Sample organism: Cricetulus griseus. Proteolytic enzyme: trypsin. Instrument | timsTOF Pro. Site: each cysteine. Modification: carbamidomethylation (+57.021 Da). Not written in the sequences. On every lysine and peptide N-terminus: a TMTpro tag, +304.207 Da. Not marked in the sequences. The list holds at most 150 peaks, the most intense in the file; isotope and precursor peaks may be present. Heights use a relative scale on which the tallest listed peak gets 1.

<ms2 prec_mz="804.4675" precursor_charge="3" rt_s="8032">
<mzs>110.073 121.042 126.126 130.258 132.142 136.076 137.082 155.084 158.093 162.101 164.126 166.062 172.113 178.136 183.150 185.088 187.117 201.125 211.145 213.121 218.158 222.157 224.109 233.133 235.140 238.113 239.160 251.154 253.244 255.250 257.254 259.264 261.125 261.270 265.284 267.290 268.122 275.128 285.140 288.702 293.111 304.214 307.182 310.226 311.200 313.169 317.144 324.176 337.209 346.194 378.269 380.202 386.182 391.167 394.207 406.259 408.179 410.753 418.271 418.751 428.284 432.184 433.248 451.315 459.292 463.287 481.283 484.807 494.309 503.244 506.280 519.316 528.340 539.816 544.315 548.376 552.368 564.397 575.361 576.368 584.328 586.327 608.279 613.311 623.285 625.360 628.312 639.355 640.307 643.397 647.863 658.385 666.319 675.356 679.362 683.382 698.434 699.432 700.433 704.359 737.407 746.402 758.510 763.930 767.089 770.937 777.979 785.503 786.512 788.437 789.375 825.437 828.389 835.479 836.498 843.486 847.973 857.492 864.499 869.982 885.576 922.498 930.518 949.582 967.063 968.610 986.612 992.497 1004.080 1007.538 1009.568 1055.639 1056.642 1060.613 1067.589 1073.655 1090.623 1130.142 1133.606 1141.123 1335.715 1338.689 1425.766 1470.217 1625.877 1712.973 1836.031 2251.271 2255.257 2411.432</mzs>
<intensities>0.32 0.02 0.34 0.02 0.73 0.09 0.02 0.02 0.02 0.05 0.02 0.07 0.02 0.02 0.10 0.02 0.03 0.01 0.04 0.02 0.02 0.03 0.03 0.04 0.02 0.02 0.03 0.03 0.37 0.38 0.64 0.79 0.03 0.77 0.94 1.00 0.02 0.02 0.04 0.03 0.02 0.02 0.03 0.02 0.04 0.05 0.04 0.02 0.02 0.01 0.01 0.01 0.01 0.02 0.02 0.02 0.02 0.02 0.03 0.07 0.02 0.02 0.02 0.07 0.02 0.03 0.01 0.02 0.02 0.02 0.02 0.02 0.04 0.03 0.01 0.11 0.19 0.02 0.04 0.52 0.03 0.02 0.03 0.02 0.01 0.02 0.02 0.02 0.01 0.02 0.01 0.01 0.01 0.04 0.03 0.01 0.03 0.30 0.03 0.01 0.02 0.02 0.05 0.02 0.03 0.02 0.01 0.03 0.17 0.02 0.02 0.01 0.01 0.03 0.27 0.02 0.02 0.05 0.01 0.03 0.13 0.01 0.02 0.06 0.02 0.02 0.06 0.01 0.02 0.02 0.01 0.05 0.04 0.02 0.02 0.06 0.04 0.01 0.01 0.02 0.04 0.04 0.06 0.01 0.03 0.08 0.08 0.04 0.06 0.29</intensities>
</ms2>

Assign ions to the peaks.
110.073: imm H, 126.126: reporter ion, 132.142: reporter ion, 136.076: imm Y, 378.269: a1, 386.182: int(HFT), 406.259: b1, 418.751: y4²⁺, 451.315: y1, 463.287: b2, 539.816: y6²⁺, 548.376: a3, 552.368: y2, 576.368: b3, 640.307: int(PYEIH), 699.432: y3, 700.433: y3+i, 758.510: a5, 786.512: b5, 836.498: y4, 847.973: b13-H2O²⁺, 869.982: y12²⁺, 885.576: b6, 930.518: b14²⁺, 949.582: y5, 968.610: b7-H2O, 986.612: b7, 1055.639: b8-H2O, 1056.642: b8-H2O+i, 1060.613: y6-H2O, 1073.655: b8, 1425.766: y9, 1625.877: y11, 1712.973: b13, 1836.031: y13

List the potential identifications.
TGIPIVTSPYEIHFTK [confident]

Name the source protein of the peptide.
Complement C3 (C3, A0A8C2LJN1), residues 345 to 360; it is shared, with other genes numbering 1.

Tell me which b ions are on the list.
b1, b2, b3, b5, b6, b7, b8, b13 and b14.

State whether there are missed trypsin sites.
It has none.